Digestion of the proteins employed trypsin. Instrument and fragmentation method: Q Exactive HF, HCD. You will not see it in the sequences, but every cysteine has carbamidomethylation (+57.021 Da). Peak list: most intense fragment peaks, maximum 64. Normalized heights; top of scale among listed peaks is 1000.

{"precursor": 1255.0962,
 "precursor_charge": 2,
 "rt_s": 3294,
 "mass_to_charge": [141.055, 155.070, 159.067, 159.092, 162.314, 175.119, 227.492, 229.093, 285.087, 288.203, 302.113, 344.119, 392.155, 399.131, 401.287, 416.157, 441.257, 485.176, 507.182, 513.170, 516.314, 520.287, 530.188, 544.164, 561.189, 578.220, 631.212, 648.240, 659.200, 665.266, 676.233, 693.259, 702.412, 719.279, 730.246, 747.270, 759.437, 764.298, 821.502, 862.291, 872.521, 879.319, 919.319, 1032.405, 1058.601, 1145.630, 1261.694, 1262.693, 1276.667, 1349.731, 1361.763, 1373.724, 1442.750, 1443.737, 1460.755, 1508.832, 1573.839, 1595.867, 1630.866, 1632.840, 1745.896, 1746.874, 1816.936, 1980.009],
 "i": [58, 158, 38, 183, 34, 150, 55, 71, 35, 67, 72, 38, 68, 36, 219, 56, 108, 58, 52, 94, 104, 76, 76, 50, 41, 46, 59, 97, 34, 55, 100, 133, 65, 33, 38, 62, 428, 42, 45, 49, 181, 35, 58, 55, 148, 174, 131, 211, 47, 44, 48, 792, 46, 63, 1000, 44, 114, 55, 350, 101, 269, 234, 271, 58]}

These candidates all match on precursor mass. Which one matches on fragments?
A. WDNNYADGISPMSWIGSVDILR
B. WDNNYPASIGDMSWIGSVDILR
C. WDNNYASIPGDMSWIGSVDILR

WDNNYADGISPMSWIGSVDILR, option A. Count of matched b and y ions: 22 for A, 15 for B and 17 for C.

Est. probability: 0.99
Explained peaks:
* 159.092 = W immonium
* 175.119 = y(1)
* 229.093 = int NN
* 288.203 = y(2)
* 302.113 = b(2)
* 344.119 = int DNN
* 392.155 = int NNY
* 399.131 = b(3)-NH3
* 401.287 = y(3)
* 416.157 = b(3)
* 507.182 = int DNNY
* 513.170 = b(4)-NH3
* 516.314 = y(4)
* 665.266 = a(5)
* 676.233 = b(5)-NH3
* 693.259 = b(5)
* 702.412 = y(6)
* 747.270 = b(6)-NH3
* 759.437 = y(7)
* 764.298 = b(6)
* 862.291 = b(7)-NH3
* 872.521 = y(8)
* 879.319 = b(7)
* 919.319 = b(8)-NH3
* 1032.405 = b(9)-NH3
* 1058.601 = y(9)
* 1145.630 = y(10)
* 1276.667 = y(11)
* 1373.724 = y(12)
* 1442.750 = y(13)-H2O
* 1443.737 = y(13)-NH3
* 1460.755 = y(13)
* 1573.839 = y(14)
* 1630.866 = y(15)
* 1745.896 = y(16)
* 1816.936 = y(17)
* 1980.009 = y(18)
Probable co-eluting peptide: RGGAVPIGIGIGNADITEMQTLSFVPDFAVVIPTFR [z=3] - b(5) 441.257, y(4) 520.287, b(9) 821.502, y(11) 1261.694